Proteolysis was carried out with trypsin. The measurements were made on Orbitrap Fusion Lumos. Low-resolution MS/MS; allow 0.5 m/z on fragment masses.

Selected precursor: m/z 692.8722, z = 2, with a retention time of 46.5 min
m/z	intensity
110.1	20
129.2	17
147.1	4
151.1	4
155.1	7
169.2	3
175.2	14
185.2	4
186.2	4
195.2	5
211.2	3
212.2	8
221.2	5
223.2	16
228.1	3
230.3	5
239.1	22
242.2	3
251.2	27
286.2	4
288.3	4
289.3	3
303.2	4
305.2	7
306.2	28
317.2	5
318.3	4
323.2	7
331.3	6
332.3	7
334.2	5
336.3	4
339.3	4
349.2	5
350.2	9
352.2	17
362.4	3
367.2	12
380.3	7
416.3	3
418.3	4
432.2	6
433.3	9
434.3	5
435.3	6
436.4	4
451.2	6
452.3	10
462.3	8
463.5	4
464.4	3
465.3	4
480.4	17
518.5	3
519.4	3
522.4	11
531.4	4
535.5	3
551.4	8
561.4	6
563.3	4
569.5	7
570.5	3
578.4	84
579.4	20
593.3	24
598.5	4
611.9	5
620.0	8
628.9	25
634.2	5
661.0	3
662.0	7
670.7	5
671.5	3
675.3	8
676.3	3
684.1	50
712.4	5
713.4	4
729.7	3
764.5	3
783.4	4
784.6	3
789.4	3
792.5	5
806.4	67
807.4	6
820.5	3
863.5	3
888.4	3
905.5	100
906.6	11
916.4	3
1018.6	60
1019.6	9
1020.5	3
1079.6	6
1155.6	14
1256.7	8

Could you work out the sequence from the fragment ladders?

The precursor is at m/z 692.8722, its charge is 2+, and its neutral mass is 1383.730 Da.

The y series is read from the C-terminus and starts from water plus a proton (19.018):
y1 175.2: +156.2 = R
y2 306.2: +131.0 = M
y3 435.3: +129.1 = E
y4 522.4: +87.1 = S
y5 593.3: +70.9 = A
y7 806.4: +213.1 = a gap, perhaps G + R, or N + V
y8 905.5: +99.1 = V
y9 1018.6: +113.1 = L/I
y10 1155.6: +137.0 = H
y11 1256.7: +101.1 = T
End of the y ladder to MH+: 128.0 = K/Q

b series, read from the N-terminus, beginning at a proton (1.007):
b2 230.3: +229.3 = a gap, perhaps D + N, or K/Q + T
b3 367.2: +136.9 = H
b4 480.4: +113.2 = L/I
b5 579.4: +99.0 = V
b7 792.5: +213.1 = a gap, perhaps G + R, or N + V
b8 863.5: +71.0 = A
b10 1079.6: +216.1 = a gap, perhaps D + T, or E + S
From the final b ion to the full peptide (MH+, water subtracted): 287.1 = a gap, perhaps M + R, or T + W

So far the sequence reads (K/Q)THLV<gap 213.1>ASEMR, with masses in place of the unread parts. I and L are not distinguished.

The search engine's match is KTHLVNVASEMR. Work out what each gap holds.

213.1 Da is NV, whose residues add up to 213.111.
Calculated mass 1383.729 Da; observed 1383.730 Da.

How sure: very strong
Interpreted peaks: 175.2 y1 | 306.2 y2 | 435.3 y3 | 522.4 y4 | 593.3 y5 | 806.4 y7 | 905.5 y8 | 1018.6 y9 | 1155.6 y10 | 578.4 y10++ | 1256.7 y11 | 628.9 y11++ | 230.3 b2 | 367.2 b3 | 480.4 b4 | 579.4 b5 | 792.5 b7 | 863.5 b8 | 1079.6 b10 | 418.3 y3-NH3 | 675.3 y6-NH3 | 789.4 y7-NH3 | 888.4 y8-NH3 | 212.2 b2-H2O | 349.2 b3-H2O | 350.2 b3-NH3 | 462.3 b4-H2O | 561.4 b5-H2O | 339.3 a3 | 452.3 a4 | 551.4 a5 | 764.5 a7 | 684.1 p-H2O++ | 110.1 H immonium | 676.3 y6-NH3 isotope | 807.4 y7 isotope | 906.6 y8 isotope | 1019.6 y9 isotope